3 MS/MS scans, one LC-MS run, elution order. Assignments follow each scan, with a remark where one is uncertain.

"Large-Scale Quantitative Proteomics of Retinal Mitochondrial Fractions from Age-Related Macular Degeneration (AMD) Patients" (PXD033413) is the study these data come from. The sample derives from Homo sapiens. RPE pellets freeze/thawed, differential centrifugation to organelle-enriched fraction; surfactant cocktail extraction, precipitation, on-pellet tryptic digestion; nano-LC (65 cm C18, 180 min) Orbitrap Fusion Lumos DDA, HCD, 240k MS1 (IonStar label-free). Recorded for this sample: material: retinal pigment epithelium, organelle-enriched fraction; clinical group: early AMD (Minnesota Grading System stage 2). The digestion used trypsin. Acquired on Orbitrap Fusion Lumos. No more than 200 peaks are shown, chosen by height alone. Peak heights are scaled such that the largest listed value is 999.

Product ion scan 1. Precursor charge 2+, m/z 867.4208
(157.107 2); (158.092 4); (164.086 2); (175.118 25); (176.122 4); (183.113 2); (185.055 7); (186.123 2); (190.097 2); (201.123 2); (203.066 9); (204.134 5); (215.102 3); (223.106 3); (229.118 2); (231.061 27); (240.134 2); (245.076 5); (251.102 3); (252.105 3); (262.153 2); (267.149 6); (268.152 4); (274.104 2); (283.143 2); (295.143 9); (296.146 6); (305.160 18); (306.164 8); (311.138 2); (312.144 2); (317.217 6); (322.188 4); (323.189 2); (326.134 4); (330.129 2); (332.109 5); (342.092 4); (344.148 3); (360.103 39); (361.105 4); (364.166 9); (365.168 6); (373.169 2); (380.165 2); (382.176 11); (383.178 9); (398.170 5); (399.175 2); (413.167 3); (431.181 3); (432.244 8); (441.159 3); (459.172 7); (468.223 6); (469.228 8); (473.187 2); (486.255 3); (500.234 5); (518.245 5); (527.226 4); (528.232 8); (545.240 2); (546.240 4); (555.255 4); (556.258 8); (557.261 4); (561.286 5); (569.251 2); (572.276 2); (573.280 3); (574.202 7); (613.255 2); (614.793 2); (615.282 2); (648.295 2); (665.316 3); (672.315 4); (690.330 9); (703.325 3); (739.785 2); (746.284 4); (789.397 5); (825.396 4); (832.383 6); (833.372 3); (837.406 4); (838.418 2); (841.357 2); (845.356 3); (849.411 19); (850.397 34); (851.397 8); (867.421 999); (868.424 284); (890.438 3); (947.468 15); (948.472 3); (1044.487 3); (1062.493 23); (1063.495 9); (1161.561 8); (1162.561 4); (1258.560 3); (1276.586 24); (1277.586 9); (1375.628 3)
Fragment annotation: none made
Possible identities: unidentified

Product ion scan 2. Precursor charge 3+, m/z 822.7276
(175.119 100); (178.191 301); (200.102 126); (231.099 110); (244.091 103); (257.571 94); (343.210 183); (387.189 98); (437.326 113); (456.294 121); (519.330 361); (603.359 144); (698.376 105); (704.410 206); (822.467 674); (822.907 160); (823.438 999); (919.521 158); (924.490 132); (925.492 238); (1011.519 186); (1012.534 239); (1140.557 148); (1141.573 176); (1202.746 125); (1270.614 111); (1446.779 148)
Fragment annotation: none made
Possible identities: no reliable match
Seems to contain ions of: YSETLKPDNFEESGYTFIAPR (3+), giving 175.12 (y1+) | 343.21 (y3+) | 456.29 (y4+) | 603.36 (y5+) | 704.41 (y6+) | 924.49 (y8+) | 1011.52 (y9+)

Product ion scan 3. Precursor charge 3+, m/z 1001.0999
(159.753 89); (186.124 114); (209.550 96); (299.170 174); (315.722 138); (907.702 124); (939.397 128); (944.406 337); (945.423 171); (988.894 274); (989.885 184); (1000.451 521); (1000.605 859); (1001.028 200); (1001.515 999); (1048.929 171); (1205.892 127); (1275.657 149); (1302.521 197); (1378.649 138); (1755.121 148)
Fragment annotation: none made
Possible identities: no peptide assigned